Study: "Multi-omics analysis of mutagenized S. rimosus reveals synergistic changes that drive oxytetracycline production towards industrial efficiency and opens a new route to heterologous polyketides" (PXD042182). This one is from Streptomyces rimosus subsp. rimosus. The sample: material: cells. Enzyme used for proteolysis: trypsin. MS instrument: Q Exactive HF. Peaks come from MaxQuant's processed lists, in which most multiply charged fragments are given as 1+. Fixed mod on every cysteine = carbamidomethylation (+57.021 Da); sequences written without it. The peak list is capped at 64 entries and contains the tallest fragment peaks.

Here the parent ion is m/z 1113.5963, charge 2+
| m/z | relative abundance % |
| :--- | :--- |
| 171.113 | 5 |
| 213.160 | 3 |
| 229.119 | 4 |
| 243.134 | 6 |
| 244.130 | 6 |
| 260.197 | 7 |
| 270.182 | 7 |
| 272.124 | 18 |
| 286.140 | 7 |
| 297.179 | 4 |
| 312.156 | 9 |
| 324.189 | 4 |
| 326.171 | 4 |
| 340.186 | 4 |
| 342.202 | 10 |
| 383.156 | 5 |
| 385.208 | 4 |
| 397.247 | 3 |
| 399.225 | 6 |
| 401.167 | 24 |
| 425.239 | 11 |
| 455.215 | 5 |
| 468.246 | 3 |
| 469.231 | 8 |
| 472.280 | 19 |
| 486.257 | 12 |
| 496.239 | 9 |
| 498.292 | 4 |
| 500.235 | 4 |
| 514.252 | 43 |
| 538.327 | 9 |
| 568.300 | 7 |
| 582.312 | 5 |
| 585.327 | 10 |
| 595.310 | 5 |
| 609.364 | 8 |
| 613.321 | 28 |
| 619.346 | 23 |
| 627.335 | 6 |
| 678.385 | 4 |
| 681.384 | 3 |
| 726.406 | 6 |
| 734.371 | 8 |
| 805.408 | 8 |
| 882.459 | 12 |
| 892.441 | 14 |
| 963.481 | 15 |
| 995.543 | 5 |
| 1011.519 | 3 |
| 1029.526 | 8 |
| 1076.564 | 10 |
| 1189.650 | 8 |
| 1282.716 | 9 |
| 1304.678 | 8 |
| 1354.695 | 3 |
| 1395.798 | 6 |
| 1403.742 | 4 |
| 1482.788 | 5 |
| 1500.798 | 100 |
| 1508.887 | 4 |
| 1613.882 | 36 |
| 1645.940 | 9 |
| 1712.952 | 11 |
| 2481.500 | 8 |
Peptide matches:
1. N[Deamidated]GVELVLPVDILASADFPDLK (prob. 98%)
Monoisotopic mass: 2225.1831 Da; Mass error: -2.3 ppm; Intensity explained: 78%; Bond coverage: 16 of 20; Protein match: Phosphoglycerate kinase (pgk, A0ABY3ZB14); Observed mass: 2225.178 Da
Ions assigned:
y14: 1500.798
b5: 514.252
y15: 1613.882
b6: 613.321
b4: 401.167
y5: 619.346
y4: 472.280
b3: 272.124
y9: 963.481
y8: 892.441
a5: 486.257
y16: 1712.952
int(LPVD): 425.239
a6: 585.327
int(VEL): 342.202
y10: 1076.564
int(PVDIL): 538.327
b5-H2O: 496.239
int(PVD): 312.156
int(PVDILA): 609.364
y6: 734.371
y12: 1304.678
y11: 1189.650
y7: 805.408
int(GVE): 286.140
y2: 260.197
int(GVEL): 399.225
b7: 726.406
a3: 244.130
int(EL): 243.134
b6-H2O: 595.310
y14-H2O: 1482.788
b4-H2O: 383.156
int(PDL): 326.171
int(VE): 229.119
y13: 1403.742
int(LV): 213.160